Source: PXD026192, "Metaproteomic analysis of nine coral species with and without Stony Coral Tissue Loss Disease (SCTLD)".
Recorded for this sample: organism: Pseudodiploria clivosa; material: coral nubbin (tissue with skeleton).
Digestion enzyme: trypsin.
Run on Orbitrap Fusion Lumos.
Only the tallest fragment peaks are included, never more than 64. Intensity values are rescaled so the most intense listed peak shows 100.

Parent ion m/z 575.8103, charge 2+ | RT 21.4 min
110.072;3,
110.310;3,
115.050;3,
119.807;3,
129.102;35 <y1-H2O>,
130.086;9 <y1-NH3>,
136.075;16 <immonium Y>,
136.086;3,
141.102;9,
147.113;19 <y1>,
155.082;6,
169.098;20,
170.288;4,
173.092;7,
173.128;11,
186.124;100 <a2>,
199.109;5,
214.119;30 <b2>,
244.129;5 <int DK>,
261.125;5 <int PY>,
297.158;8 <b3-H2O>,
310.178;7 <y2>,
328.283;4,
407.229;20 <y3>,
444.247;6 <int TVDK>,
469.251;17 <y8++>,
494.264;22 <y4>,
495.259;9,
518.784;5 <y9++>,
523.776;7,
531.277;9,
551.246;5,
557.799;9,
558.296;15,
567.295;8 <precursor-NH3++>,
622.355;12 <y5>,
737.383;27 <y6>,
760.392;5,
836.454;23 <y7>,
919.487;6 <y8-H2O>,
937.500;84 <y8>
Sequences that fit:
  NVTVDKSPYK (confident)
Modifications: none | Backbone bonds with an ion: 9 of 9